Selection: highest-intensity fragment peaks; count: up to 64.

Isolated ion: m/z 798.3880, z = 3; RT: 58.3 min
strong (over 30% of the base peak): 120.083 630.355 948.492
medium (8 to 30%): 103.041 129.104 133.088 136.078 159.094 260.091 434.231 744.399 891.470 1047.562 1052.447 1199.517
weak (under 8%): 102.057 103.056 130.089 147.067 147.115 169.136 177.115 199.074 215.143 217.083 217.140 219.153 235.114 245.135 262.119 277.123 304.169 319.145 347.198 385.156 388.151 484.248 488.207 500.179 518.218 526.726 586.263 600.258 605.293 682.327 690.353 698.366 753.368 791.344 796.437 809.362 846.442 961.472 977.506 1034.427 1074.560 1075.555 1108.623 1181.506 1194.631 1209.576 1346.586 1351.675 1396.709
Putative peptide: ESWDKYQDFFVGFNPVSAEK
Est. probability: 99%
Chemical formula: C112H153N25O34; Explained intensity: 71%; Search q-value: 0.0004; Protein: Short chain dehydrogenase (CKN69_00605, A0A5F0MHU1); Measured neutral mass: 2392.142 Da; Order not shown by the fragments: E1-S2, W3-Y6, Q7-D8, P15-V16, A18-E19
Annotated peaks: 102.06: a1, 120.08: imm F, 129.10: y1-H2O, 130.09: y1-NH3, 136.08: imm Y, 147.12: y1, 159.09: imm W, 199.07: b2-H2O, 217.08: b2, 304.17: int FVG, 319.15: int GFN, 347.20: y3, 385.16: b3-H2O, 434.23: y4, 484.25: int PVSAE, 518.22: b8-NH3++, 526.73: b8++, 600.26: b9++, 630.36: y6, 744.40: y7, 791.34: b6-H2O, 809.36: b6, 891.47: y8, 948.49: y9, 1034.43: b8-H2O, 1047.56: y10, 1052.45: b8, 1181.51: b9-H2O, 1194.63: y11, 1199.52: b9, 1346.59: b10
Further peaks fit a co-eluting peptide: SGDIDPSLIAYLM[Oxidation]GK, 2+, precursor 798.42. Ions: 260.09: b3, 488.21: b5, 698.37: y6, 1108.62: y10

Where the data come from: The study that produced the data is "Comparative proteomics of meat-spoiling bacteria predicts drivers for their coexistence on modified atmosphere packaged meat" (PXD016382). Experimental condition: material: bacterial cells; medium: meat simulation medium; time: exponential growth phase. Enzyme: trypsin. Mass spectrometer Q Exactive HF-X, fragmentation HCD.